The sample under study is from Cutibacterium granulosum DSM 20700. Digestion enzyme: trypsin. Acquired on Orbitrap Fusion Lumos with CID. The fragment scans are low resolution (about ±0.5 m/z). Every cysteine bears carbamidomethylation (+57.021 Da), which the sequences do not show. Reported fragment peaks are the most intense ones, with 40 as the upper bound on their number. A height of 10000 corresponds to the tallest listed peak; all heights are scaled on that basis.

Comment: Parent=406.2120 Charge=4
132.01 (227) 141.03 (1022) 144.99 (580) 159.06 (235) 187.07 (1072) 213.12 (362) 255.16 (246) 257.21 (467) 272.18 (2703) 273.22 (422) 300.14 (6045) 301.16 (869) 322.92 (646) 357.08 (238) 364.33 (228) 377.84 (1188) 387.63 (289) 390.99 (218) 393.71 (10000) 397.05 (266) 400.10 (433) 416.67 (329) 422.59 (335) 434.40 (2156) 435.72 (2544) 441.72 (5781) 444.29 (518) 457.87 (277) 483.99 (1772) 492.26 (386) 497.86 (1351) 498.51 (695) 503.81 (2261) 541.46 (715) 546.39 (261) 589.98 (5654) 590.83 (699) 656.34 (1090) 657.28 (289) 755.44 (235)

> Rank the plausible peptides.
LWGSPDVIHAHFSR (very high, 99%)

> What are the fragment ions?
y4 546.39; y6 2+ +HA 377.84; y7 2+ +I 434.40; y8 2+ +V 483.99; y10 2+ +PD 589.98; y10 3+ 393.71; y12 3+ +GS 441.72; b2 +LW 300.14; b4 +GS 444.29; b6 +PD 656.34; b7 +V 755.44; y12-H2O 3+ 435.72; a2 272.18; imm W 159.06; b6 isotope 657.28